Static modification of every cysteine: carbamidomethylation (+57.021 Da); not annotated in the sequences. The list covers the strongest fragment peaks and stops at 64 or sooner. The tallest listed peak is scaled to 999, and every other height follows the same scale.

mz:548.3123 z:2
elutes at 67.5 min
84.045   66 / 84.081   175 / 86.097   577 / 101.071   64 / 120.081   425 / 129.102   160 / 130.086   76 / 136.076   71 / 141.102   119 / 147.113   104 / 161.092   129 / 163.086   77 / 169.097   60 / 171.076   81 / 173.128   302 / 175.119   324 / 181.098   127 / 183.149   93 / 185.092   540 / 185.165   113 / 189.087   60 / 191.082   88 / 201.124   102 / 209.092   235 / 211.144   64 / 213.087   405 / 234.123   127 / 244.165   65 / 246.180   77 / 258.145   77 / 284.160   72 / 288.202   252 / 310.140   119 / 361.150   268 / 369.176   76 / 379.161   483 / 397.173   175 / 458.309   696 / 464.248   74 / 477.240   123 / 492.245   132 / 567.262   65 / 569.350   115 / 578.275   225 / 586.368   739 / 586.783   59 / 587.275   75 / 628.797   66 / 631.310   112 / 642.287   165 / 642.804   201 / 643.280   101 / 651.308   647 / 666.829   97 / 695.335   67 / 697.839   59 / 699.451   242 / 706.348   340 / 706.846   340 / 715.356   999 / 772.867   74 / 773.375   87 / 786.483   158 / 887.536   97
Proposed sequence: (-17.03)-QPTSLQGLLR (firm, 99%)
Modifications: cyclisation to pyroglutamate on the N-terminus
Bonds covered: 8 of 9
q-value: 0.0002
Protein: Nucleotide exchange factor Fes1 domain-containing protein (PSYICH_LOCUS277, A0A9P0G7A6)
Protein positions: 28-37
Protein's organism: Psylliodes chrysocephalus
Measured neutral mass: 1094.610 Da
Peak assignments: 84.05 is a1, 86.10 is imm. L/I, 101.07 is imm. Q, 175.12 is y1, 181.10 is a2, 191.08 is b2-H2O, 209.09 is b2, 288.20 is y2, 310.14 is b3, 369.18 is a4, 379.16 is b4-H2O, 397.17 is b4, 458.31 is y4, 492.25 is b5-H2O, 586.37 is y5, 695.34 is b7, 699.45 is y6, 786.48 is y7, 887.54 is y8

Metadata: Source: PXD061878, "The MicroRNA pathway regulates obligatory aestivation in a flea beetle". This sample is of Psylliodes chrysocephalus origin. The sample: material: whole body, adult females (pool of 4). For digestion, trypsin was used. Setup: Q Exactive, HCD.